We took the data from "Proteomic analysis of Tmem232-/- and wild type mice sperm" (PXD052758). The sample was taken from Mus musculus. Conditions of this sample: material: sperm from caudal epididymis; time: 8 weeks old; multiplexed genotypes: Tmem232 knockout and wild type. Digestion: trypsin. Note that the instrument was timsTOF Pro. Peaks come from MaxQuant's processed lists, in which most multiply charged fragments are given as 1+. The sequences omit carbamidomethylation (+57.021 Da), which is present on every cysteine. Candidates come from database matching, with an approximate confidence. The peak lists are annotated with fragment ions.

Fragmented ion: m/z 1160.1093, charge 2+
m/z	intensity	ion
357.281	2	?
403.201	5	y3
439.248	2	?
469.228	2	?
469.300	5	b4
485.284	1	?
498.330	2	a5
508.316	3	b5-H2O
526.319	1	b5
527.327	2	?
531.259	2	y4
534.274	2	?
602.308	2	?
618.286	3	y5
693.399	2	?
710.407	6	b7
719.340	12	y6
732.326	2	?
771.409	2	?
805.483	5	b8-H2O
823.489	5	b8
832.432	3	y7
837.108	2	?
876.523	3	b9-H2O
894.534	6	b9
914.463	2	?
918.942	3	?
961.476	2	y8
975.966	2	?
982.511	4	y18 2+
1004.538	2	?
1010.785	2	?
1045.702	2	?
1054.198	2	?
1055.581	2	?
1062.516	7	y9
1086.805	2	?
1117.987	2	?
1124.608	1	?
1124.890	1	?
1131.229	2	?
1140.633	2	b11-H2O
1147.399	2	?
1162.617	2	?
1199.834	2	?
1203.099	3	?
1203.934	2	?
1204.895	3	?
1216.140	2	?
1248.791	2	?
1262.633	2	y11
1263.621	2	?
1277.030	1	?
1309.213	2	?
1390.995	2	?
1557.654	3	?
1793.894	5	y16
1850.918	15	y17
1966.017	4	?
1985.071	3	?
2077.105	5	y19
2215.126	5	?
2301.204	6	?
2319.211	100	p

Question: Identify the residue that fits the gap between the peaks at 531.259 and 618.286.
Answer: Taking the difference yields 87.027, in agreement with serine (S), residue mass 87.032.

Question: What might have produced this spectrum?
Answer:
* ELLLGPSIAYTVTELTSQNNR (0.99)